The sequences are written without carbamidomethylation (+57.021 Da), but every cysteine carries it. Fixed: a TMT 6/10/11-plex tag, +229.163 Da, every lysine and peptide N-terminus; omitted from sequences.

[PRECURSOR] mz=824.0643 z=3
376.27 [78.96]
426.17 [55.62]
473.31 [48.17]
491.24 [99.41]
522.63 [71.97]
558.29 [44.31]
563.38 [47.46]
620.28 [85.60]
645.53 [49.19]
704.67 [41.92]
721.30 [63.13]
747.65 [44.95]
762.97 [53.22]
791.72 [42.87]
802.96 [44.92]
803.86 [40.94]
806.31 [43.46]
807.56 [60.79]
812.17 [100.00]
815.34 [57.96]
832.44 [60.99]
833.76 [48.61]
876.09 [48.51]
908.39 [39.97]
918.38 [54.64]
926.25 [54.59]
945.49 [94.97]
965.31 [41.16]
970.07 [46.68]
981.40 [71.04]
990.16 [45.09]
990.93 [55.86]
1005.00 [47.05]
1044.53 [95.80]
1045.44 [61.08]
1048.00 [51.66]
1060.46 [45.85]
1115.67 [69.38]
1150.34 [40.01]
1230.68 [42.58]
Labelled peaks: 376.27 [y1 +K] | 491.24 [y2 +D] | 620.28 [y3 +E] | 721.30 [y4 +T] | 965.31 [y6 +DE] | 426.17 [b2 +PV] | 832.44 [b5 +YGW] | 945.49 [b6 +I] | 1044.53 [b7 +V] | 1115.67 [b8 +A] | 558.29 [b8++] | 1230.68 [b9 +D] | 990.93 [b15++] | 1048.00 [b16++ +D] | 1045.44 [b7 M+1]
Top hit: PVYGWIVADDCDETEDK (99%)
Mods: only the fixed ones | Precursor error: -2.6 ppm | Cleavages seen: 11 of 16 | Protein match: Lymphocyte antigen 75 (LY75, O60449) | Position in protein: 49-65 | Neutral mass: 2469.171 Da | Order not shown by the fragments: P1-V2, Y3-W5, D10-C11, D12-E13

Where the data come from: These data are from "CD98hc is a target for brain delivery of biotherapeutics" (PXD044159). Sample origin: Homo sapiens. Protease: trypsin. The spectra come from Orbitrap Fusion, and fragmentation was by CID. Fragment tolerance: 0.5 m/z.